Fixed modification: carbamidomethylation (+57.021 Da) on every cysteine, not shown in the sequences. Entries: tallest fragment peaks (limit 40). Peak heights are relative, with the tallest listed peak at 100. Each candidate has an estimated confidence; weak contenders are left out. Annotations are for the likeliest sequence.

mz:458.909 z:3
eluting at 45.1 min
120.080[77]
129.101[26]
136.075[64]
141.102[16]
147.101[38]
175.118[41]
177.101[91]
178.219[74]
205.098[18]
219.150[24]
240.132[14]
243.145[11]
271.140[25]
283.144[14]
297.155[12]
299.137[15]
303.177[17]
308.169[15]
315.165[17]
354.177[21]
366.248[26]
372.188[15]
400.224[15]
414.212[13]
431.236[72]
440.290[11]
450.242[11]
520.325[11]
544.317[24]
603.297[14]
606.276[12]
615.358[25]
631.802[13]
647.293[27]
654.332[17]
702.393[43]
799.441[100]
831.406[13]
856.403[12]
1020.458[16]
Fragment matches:
| m/z | ion |
|---|---|
| 120.08 | immonium F |
| 175.12 | y1 |
| 177.10 | a2 |
| 205.10 | b2 |
| 303.18 | y2 |
| 354.18 | int(EK(+114.04)-H2O) |
| 372.19 | int(EK(+114.04)) |
| 400.22 | y7²⁺ |
| 414.21 | y3-NH3 |
| 431.24 | y3 |
| 544.32 | y4 |
| 615.36 | y5 |
| 702.39 | y6 |
| 799.44 | y7 |
| 831.41 | b7 |
Putative peptide: GFEK(+114.04)PSAIQQR
Certainty: 0.99
Calculated monoisotopic mass: 1373.7052 Da
Share of listed intensity explained: 52%
Bonds covered: 8 of 10
Precursor neutral mass: 1373.705 Da
Termini: one end was not made by the enzyme
Stretches of unproven order: G1-F2, E3-K4

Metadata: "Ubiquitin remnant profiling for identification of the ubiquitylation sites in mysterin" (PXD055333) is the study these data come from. The sample is from Homo sapiens. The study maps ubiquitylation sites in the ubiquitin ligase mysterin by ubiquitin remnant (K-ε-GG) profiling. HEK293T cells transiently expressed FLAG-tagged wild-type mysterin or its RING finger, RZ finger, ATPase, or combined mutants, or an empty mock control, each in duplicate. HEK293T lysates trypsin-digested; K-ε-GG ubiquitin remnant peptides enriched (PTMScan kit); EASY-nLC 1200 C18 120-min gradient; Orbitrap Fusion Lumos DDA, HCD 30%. Sample details: strain: HEK293T; material: cells; genotype: mysterin RING finger and RZ finger mutant (H4014N/H4509A) overexpression; extract: K-ε-GG ubiquitin remnant peptide enrichment. Proteins were digested with trypsin. Spectra from Orbitrap Fusion Lumos, fragmentation method HCD.